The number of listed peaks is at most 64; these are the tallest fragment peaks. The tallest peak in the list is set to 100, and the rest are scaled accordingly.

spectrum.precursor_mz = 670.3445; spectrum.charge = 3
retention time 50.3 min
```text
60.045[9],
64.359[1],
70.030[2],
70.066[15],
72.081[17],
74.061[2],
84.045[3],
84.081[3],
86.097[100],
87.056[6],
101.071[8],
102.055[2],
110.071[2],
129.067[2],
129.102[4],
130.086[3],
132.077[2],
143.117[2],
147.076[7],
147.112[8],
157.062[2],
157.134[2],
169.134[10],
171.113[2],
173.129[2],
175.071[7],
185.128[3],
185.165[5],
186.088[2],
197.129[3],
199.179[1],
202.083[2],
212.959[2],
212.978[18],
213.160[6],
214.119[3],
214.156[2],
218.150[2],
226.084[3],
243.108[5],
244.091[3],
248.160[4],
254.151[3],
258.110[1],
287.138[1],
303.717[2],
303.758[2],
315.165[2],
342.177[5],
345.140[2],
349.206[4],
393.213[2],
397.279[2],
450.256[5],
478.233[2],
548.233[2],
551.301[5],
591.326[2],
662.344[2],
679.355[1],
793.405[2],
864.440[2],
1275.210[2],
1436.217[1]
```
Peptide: SSSTGQGLNSLLANQTTTTK - 99%
Molecular formula: C81H141N25O34; Calculated mass: 2008.0073 Da; Precursor error: +2.2 ppm; Explained intensity: 63%; Bonds covered: 10 of 19; Protein: ATP-dependent zinc metalloprotease FtsH (ftsH, A0ABN9YVI6); Residues: 78-97; Taxon: Fructobacillus tropaeoli
Annotated peaks: a1+ = 60.045, y1++ = 74.061, immonium Q-NH3 = 84.045, immonium K-NH3 = 84.081, immonium L/I = 86.097, immonium N = 87.056, immonium Q = 101.071, y1-H2O+ = 129.102, y1-NH3+ = 130.086, internal GL-CO = 143.117, a2+ = 147.076, y1+ = 147.112, b2-H2O+ = 157.062, internal LA-CO = 157.134, internal GL = 171.113, b2+ = 175.071, internal LA = 185.128, internal GQ = 186.088, internal NS = 202.083, internal NQ = 243.108, b3-H2O+ = 244.091, y2+ = 248.160, internal LNS = 315.165, b4-H2O+ = 345.140, y3+ = 349.206, y4+ = 450.256, b6+ = 548.233, y5+ = 551.301, y6-NH3+ = 662.344, y6+ = 679.355, y7+ = 793.405, y8+ = 864.440

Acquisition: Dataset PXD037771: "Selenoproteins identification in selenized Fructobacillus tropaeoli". Sample source (organism): Fructobacillus tropaeoli. The study examines how the lactic acid bacterium Fructobacillus tropaeoli CRL 2034 makes selenoproteins. Cells were grown with 0 or 5 ppm selenium, and their cell-free extracts were separated by size-exclusion chromatography with selenium detection by ICP-MS. The main selenium peak was then digested and analysed by shotgun proteomics. Sample conditions: strain: CRL 2034; material: cell-free extract; medium: MRSf; time: 24 h growth; extract: size-exclusion chromatography selenium peak fraction, trypsin digest. The proteins had been digested by trypsin. MS instrument: Q Exactive HF | fragmentation: HCD.